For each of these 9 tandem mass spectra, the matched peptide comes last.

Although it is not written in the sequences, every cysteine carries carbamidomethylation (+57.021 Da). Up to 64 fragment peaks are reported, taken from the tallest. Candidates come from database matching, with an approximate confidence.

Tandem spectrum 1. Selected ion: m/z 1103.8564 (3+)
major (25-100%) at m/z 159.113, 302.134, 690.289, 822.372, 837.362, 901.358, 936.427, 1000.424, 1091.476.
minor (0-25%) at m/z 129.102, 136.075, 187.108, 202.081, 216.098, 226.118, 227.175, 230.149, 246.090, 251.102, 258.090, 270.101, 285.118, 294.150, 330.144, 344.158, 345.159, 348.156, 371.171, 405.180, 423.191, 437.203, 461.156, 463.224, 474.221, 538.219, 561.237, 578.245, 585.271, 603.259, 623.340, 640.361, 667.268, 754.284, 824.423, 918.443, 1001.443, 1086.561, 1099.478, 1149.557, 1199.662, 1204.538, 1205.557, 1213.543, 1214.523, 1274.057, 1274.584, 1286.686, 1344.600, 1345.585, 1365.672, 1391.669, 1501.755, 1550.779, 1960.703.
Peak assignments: 129.102 [y1-H2O], 136.075 [Imm-Y], 159.113 [a2], 187.108 [b2], 216.098 [internal-GSA], 230.149 [y2-CH4SO], 294.150 [y2], 302.134 [b3], 330.144 [internal-PSY-H2O], 345.159 [internal-MNV], 348.156 [internal-PSY], 405.180 [y3-H2O], 423.191 [y3], 474.221 [y4-CH4SO], 538.219 [y4], 603.259 [y5-CH4SO], 640.361 [internal-PCLLR], 667.268 [y5], 754.284 [y6], 837.362 [y7-CH4SO], 901.358 [y7], 936.427 [y8-CH4SO], 1000.424 [y8], 1086.561 [b9-H2O], 1099.478 [y9], 1213.543 [y10], 1344.600 [y11], 1365.672 [y24-H2O++], 1550.779 [b13]
Candidate: SVDYPCLLRPSYVLSGSAMNVVFSEDEM[Oxidation]K
How sure: 90%
Measured neutral mass: 3308.547 Da

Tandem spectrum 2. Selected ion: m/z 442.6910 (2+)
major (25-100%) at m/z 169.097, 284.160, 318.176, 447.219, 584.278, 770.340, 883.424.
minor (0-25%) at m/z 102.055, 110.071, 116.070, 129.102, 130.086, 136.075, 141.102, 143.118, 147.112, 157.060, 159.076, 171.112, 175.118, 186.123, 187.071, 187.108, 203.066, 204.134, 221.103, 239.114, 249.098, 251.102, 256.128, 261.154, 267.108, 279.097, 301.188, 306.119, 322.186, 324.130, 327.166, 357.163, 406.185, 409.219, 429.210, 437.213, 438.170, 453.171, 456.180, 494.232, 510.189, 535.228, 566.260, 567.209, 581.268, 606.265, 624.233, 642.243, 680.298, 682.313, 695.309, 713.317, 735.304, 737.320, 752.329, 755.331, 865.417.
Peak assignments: 175.118 [y1], 203.066 [b2], 322.186 [y2], 437.213 [y3], 494.232 [y4], 581.268 [y5], 682.313 [y6]
Candidate: SDTSGDFR
How sure: 90%
Measured neutral mass: 883.367 Da

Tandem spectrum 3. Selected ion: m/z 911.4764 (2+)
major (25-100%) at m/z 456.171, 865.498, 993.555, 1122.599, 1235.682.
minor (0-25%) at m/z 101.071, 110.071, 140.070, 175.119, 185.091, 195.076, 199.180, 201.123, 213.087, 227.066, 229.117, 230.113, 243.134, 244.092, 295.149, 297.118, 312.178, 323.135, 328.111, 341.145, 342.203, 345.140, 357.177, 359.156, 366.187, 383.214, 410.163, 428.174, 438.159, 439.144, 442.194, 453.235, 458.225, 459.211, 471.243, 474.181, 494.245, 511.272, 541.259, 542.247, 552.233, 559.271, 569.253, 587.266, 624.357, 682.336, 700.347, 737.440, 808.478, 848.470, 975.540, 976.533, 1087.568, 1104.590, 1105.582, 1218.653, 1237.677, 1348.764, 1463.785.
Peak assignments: 101.071 [Imm-Q], 110.071 [Imm-H], 175.119 [y1], 201.123 [internal-DL-CO], 213.087 [b2-H2O], 229.117 [internal-DL], 230.113 [internal-TQ], 243.134 [internal-IE], 244.092 [internal-QD], 295.149 [y2-NH3], 312.178 [y2], 341.145 [b3-H2O], 342.203 [internal-DLI], 345.140 [internal-TQD], 357.177 [internal-QDL], 359.156 [b3], 366.187 [y3-NH3], 383.214 [y3], 456.171 [b4-H2O], 458.225 [internal-TQDL], 471.243 [internal-DLIE], 474.181 [b4], 494.245 [y4-NH3], 511.272 [y4], 559.271 [a5], 569.253 [b5-H2O], 587.266 [b5], 624.357 [y5], 682.336 [b6-H2O], 700.347 [b6], 737.440 [y6], 808.478 [y7], 848.470 [y8-NH3], 865.498 [y8], 976.533 [y9-NH3], 993.555 [y9], 1104.590 [y10-H2O], 1105.582 [y10-NH3], 1122.599 [y10], 1218.653 [y11-NH3], 1235.682 [y11], 1348.764 [y12], 1463.785 [y13]
Candidate: ETQDLIEQGALLQAHR
How sure: 99%
Measured neutral mass: 1820.938 Da

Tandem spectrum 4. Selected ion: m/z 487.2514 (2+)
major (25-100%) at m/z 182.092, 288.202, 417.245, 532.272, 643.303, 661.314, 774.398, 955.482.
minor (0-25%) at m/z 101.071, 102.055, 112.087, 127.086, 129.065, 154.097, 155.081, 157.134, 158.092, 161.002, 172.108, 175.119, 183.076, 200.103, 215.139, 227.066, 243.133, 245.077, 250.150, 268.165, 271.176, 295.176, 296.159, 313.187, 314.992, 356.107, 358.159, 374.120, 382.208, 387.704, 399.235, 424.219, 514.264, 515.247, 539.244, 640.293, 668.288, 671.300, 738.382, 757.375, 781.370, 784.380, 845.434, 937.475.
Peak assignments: 101.071 [a1], 102.055 [Imm-E], 112.087 [Imm-R-NH3], 158.092 [y1-NH3], 172.108 [a2], 175.119 [y1], 182.092 [b2-H2O], 183.076 [b2-NH3], 200.103 [b2], 215.139 [internal-IE-CO], 227.066 [internal-ED-H2O], 243.133 [internal-IE], 245.077 [internal-ED], 271.176 [y2-NH3], 288.202 [y2], 295.176 [b3-H2O], 296.159 [b3-NH3], 313.187 [b3], 356.107 [internal-EDE-H2O], 358.159 [internal-IED], 374.120 [internal-EDE], 387.704 [y6++], 399.235 [y3-H2O], 417.245 [y3], 424.219 [b4-H2O], 514.264 [y4-H2O], 515.247 [y4-NH3], 532.272 [y4], 539.244 [b5-H2O], 643.303 [y5-H2O], 661.314 [y5], 668.288 [b6-H2O], 757.375 [y6-NH3], 774.398 [y6], 781.370 [b7-H2O], 845.434 [y7]
Candidate: QAIEDELR
How sure: 99%
Measured neutral mass: 972.488 Da

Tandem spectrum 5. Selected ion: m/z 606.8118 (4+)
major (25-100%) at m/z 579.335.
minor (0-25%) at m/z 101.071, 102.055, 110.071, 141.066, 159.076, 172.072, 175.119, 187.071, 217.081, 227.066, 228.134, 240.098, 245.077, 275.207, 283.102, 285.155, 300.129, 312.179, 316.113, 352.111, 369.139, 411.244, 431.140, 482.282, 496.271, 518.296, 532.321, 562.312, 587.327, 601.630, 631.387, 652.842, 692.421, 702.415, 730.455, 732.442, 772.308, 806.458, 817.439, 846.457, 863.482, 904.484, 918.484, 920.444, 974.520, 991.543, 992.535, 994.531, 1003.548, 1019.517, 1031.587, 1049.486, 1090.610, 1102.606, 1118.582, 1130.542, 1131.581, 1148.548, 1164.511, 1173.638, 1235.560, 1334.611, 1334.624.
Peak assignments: 101.071 [Imm-Q], 102.055 [Imm-E], 110.071 [Imm-H], 159.076 [a2], 172.072 [internal-GN], 175.119 [y1], 187.071 [b2], 217.081 [internal-DT], 227.066 [internal-DE-H2O], 228.134 [internal-VQ], 245.077 [internal-DE], 285.155 [internal-VQG], 300.129 [internal-QGN], 312.179 [y2], 316.113 [b3], 411.244 [y3], 431.140 [b4], 482.282 [y4], 496.271 [y9++], 532.321 [internal-PLHIA], 562.312 [y5-NH3], 579.335 [y5], 631.387 [internal-PLHIAV], 692.421 [y6], 806.458 [y7], 846.457 [y8-NH3], 863.482 [y8], 974.520 [y9-NH3], 991.543 [y9], 1090.610 [y10], 1164.511 [b11], 1235.560 [b12], 1334.624 [b13]
Candidate: ADEDGDTPLHIAVVQGNLPAVHR
How sure: 99%
Measured neutral mass: 2423.218 Da

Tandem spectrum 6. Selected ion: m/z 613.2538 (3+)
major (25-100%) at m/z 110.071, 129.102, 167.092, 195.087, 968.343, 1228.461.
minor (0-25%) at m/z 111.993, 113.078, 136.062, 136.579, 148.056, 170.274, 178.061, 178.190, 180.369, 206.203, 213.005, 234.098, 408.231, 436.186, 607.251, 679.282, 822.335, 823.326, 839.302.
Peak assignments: 110.071 [Imm-H], 129.102 [y1-H2O], 167.092 [a2], 195.087 [b2], 436.186 [y3], 607.251 [prec-H2O+++], 822.335 [y13++], 839.302 [y6], 968.343 [y7], 1228.461 [y9]
Candidate: GHTGEKPYECNECEK
How sure: 90%
Measured neutral mass: 1836.740 Da

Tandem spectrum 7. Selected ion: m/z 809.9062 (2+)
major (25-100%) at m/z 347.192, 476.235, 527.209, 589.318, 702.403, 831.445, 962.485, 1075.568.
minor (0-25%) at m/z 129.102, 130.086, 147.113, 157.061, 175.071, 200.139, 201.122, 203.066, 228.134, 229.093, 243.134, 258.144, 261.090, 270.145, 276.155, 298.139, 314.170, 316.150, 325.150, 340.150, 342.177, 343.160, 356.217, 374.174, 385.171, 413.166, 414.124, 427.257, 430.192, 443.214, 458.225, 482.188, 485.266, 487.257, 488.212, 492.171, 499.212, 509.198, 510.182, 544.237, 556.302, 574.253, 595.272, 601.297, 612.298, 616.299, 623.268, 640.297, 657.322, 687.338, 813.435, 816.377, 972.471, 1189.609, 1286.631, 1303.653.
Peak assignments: 129.102 [y1-H2O], 130.086 [y1-NH3], 147.113 [y1], 175.071 [a2], 200.139 [internal-LN-CO], 203.066 [b2], 228.134 [internal-LN], 229.093 [internal-NN], 243.134 [internal-EL], 258.144 [y2-H2O], 261.090 [internal-ME], 276.155 [y2], 298.139 [b3-H2O], 314.170 [internal-LEA], 316.150 [b3], 342.177 [internal-LNN], 343.160 [internal-DLN], 347.192 [y3], 356.217 [internal-ELL], 374.174 [internal-LME], 413.166 [b4-NH3], 427.257 [internal-LLEA], 430.192 [b4], 443.214 [internal-LEAE], 458.225 [y4-H2O], 476.235 [y4], 487.257 [internal-LMEL], 527.209 [b5-NH3], 544.237 [b5], 589.318 [y5], 640.297 [b6-NH3], 657.322 [b6], 702.403 [y6], 813.435 [y7-H2O], 831.445 [y7], 962.485 [y8], 1075.568 [y9], 1189.609 [y10], 1286.631 [y11-NH3], 1303.653 [y11]
Candidate: SDLNNLMELLEAEK
How sure: 99%
Measured neutral mass: 1617.798 Da

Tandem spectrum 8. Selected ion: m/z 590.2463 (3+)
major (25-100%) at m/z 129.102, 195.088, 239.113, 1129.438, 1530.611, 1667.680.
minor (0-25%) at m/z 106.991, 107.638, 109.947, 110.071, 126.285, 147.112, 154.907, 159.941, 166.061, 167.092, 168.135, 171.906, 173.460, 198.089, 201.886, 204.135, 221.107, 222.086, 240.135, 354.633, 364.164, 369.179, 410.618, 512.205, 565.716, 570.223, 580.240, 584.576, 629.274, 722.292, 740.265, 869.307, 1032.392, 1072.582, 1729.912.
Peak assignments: 110.071 [Imm-H], 129.102 [y1-H2O], 147.112 [y1], 204.135 [y2], 221.107 [b2-H2O], 239.113 [b2], 364.164 [y3], 369.179 [b7++], 512.205 [b5], 580.240 [y5], 584.576 [prec-NH3+++], 629.274 [y10++], 722.292 [y12++], 740.265 [y6], 869.307 [y7], 1032.392 [y8], 1129.438 [y9], 1530.611 [y13], 1667.680 [y14]
Candidate: THSGEKPYECSECGK
How sure: 99%
Measured neutral mass: 1767.717 Da

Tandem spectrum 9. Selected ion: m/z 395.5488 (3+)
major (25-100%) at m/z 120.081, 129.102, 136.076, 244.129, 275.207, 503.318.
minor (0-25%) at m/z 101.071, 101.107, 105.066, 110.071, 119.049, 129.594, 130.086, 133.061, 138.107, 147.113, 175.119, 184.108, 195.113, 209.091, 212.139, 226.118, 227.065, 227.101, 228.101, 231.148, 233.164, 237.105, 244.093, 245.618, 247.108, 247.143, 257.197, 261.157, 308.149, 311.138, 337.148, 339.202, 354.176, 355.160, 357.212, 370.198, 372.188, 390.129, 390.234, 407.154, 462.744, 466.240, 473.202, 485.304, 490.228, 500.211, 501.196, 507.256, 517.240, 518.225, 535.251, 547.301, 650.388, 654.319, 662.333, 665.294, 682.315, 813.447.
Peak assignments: 101.071 [Imm-Q], 101.107 [a1], 120.081 [Imm-F], 129.102 [y1-H2O], 129.594 [y2-NH3++], 130.086 [y1-NH3], 136.076 [Imm-Y], 138.107 [y2++], 147.113 [y1], 226.118 [b2-H2O], 227.101 [b2-NH3], 233.164 [internal-FL-CO], 244.093 [internal-DQ], 244.129 [b2], 257.197 [y2-H2O], 261.157 [internal-FL], 275.207 [y2], 311.138 [internal-YF], 354.176 [b3-H2O], 355.160 [b3-NH3], 357.212 [internal-LDK], 372.188 [b3], 390.234 [y3], 407.154 [internal-DQY], 462.744 [y7-NH3++], 485.304 [y4-H2O], 503.318 [y4], 507.256 [a4], 517.240 [b4-H2O], 518.225 [b4-NH3], 535.251 [b4], 650.388 [y5], 654.319 [a5], 665.294 [b5-NH3], 682.315 [b5], 813.447 [y6]
Candidate: KDQYFLDKK
How sure: 99%
Measured neutral mass: 1183.625 Da

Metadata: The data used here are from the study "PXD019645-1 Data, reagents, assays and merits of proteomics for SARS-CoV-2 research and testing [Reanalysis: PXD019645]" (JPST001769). The protease here was trypsin. The measurements were made on Orbitrap Fusion Lumos.